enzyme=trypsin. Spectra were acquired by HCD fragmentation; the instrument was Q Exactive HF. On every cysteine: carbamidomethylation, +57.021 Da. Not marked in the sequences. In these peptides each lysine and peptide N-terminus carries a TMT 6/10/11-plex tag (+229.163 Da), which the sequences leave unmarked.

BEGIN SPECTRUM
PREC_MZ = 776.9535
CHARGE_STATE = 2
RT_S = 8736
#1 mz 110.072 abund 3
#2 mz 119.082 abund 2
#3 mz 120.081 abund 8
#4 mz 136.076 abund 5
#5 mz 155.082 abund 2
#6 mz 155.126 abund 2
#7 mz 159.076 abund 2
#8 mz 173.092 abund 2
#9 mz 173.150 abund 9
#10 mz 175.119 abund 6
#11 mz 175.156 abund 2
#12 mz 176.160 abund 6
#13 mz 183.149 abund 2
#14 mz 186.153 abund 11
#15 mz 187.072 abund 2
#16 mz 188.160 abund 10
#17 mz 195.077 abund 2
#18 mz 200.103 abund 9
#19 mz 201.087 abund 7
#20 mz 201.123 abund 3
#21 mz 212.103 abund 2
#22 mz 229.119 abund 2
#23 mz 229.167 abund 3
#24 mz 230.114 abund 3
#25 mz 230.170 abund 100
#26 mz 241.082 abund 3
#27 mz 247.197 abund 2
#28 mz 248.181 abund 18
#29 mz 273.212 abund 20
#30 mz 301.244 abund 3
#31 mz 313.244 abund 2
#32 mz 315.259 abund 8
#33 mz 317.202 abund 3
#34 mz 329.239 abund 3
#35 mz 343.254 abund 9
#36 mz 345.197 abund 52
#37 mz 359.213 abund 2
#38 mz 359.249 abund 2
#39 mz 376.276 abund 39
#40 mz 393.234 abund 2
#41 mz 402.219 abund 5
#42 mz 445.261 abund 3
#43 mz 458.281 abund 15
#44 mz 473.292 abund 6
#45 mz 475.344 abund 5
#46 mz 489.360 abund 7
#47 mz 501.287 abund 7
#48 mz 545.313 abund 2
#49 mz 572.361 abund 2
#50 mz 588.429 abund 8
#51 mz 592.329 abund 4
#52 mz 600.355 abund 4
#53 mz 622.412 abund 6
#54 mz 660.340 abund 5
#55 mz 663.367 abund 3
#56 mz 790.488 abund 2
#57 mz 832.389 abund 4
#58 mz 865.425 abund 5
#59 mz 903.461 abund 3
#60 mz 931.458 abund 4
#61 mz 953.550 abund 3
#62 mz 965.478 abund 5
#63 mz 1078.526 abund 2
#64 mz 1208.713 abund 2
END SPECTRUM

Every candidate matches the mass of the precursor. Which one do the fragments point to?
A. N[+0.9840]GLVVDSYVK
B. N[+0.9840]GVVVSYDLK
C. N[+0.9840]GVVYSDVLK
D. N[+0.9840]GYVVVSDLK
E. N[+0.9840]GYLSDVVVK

N[+0.9840]GVVYSDVLK, choice C. Compare the matched b and y ions: 5 for A, 8 for B, 11 for C, 6 for D and 5 for E.

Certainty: 99%
Annotation: 136.076 is imm Y | 230.170 is cleaved tag | 317.202 is a1 | 345.197 is b1 | 359.249 is y1-NH3 | 376.276 is y1 | 402.219 is b2 | 473.292 is a3 | 489.360 is y2 | 501.287 is b3 | 572.361 is a4 | 588.429 is y3 | 600.355 is b4 | 790.488 is y5 | 953.550 is y6 | 965.478 is b7 | 1208.713 is y9